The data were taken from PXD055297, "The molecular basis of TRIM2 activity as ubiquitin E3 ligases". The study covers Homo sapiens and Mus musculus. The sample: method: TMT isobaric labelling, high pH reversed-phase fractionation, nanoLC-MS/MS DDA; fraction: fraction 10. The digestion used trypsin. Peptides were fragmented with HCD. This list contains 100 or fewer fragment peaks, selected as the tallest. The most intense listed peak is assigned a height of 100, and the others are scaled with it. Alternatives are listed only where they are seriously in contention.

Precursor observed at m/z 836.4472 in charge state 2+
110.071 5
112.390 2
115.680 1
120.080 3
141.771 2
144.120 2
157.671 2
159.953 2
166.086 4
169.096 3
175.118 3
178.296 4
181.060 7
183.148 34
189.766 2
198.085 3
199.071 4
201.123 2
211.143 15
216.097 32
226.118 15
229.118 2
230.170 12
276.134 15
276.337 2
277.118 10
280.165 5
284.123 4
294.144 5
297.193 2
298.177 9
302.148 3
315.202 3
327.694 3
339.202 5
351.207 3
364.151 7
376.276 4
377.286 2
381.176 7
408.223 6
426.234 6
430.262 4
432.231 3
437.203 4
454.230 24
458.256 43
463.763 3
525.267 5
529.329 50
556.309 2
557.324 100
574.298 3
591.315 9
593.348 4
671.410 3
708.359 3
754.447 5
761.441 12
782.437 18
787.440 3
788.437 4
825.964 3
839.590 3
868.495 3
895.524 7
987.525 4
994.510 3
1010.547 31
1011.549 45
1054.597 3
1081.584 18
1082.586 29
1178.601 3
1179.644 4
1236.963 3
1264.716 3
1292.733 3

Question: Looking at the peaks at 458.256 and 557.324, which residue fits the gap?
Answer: Subtraction gives 99.068, which matches the residue mass of valine (V) (99.068).

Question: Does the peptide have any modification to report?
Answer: Yes. Reportable: a TMT 6/10/11-plex tag on the N-terminus.

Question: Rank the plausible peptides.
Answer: (tmt)-GGNVPQLDAPISQF (confident, 99%)

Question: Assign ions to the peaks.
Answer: imm(F) 120.080, y1 166.086, whole tag 230.170, y2-H2O 276.134, y2-NH3 277.118, int PIS-H2O 280.165, int DAP 284.123, y2 294.144, int PIS 298.177, int PQL 339.202, y3-NH3 364.151, y3 381.176, int PISQ 426.234, a3 430.262, int PQLD 454.230, b3 458.256, int PQLDA 525.267, a4 529.329, b4 557.324, y5 591.315, b6 782.437, b7 895.524, b8 1010.547, b9 1081.584